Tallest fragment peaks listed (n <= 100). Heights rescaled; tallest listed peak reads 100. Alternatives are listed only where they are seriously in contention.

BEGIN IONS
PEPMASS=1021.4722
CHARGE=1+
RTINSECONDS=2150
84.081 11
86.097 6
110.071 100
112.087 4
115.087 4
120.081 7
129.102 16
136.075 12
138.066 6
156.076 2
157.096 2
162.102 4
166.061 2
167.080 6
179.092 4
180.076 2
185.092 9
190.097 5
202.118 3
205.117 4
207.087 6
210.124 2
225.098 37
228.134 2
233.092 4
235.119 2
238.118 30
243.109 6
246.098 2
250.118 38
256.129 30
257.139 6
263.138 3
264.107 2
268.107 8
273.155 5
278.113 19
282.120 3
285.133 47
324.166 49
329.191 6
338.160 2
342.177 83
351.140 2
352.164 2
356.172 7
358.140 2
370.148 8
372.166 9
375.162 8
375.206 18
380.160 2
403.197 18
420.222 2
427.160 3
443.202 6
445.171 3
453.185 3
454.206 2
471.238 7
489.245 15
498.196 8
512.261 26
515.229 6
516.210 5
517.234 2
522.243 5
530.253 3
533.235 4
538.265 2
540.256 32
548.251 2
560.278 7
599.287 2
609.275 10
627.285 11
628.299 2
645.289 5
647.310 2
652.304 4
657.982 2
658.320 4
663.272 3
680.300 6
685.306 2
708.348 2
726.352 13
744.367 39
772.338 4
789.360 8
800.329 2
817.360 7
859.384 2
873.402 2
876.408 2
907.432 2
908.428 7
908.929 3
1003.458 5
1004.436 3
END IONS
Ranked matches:
1. NYPSAFHSV - 99%
Calculated mass: 1020.4665 Da; Precursor error: -1.5 ppm; Explained intensity: 74%; Bond coverage: 7 of 8; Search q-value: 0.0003; Protein match: DDB1- and CUL4-associated factor 5 (DCAF5, Q96JK2); Residues whose order the peaks leave open: S8-V9
Peak assignments:
205.117: y2
342.177: y3
489.245: y4
560.278: y5
647.310: y6
744.367: y7
907.432: y8
278.113: b2
375.162: b3
533.235: b5
680.300: b6
817.360: b7
324.166: y3-H2O
471.238: y4-H2O
726.352: y7-H2O
445.171: b4-NH3
515.229: b5-H2O
516.210: b5-NH3
663.272: b6-NH3
800.329: b7-NH3
250.118: a2
652.304: a6
789.360: a7
1003.458: prec-H2O
1004.436: prec-NH3
157.096: int(PS-CO)
167.080: int(PS-H2O)
185.092: int(PS)
207.087: int(HS-H2O)
225.098: int(HS)
238.118: int(PSA-H2O)
256.129: int(PSA)
257.139: int(FH-CO)
285.133: int(FH)
356.172: int(AFH)
372.166: int(FHS)
403.197: int(PSAF)
443.202: int(SAFH)
540.256: int(PSAFH)
627.285: int(PSAFHS)
110.071: Imm-H
120.081: Imm-F
136.075: Imm-Y

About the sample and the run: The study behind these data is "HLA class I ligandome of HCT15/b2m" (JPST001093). The sample was obtained from Homo sapiens. Sample preparation did not include digestion with a protease. Spectra were acquired on Q Exactive.